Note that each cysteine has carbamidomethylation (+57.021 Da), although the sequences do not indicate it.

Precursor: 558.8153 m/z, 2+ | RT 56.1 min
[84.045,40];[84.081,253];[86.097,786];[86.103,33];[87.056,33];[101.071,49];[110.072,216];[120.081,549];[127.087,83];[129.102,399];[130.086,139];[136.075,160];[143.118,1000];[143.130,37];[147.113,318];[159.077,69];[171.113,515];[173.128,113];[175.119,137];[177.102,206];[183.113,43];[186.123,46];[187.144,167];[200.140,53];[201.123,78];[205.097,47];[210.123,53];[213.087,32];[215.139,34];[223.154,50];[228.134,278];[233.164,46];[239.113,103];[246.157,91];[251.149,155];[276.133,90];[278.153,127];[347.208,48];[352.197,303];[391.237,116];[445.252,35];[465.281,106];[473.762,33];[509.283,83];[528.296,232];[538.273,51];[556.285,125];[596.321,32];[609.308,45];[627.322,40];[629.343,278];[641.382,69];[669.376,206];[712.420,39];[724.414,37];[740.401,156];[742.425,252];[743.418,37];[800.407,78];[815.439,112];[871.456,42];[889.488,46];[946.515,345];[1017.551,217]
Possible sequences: {"VAGFLTHLMK": "very high, 99%"}
Error: -0.1 ppm; Intensity explained: 78%; Protein's organism: Dreissena polymorpha
Annotated peaks:
m/z 143.118: a2
m/z 86.097: imm L/I
m/z 120.081: imm F
m/z 171.113: b2
m/z 129.102: y1-H2O
m/z 946.515: y8
m/z 147.113: y1
m/z 352.197: int LTH
m/z 228.134: b3
m/z 629.343: y5
m/z 84.081: imm K-NH3
m/z 742.425: y6
m/z 528.296: y4
m/z 1017.551: y9
m/z 110.072: imm H
m/z 177.102: int GF-CO
m/z 187.144: int LT-CO
m/z 251.149: int HL
m/z 130.086: y1-NH3
m/z 278.153: y2
m/z 391.237: y3
m/z 465.281: int LTHL
m/z 239.113: int TH
m/z 276.133: int AGF
m/z 509.283: y9++
m/z 210.123: b3-H2O
m/z 200.140: a3
m/z 223.154: int HL-CO
m/z 205.097: int GF
m/z 889.488: y7
m/z 724.414: y6-H2O
m/z 445.252: y7++
m/z 215.139: int LT
m/z 473.762: y8++

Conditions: The sample under study is from Dreissena polymorpha. The protease here was trypsin. For these measurements the instrument was Q Exactive HF.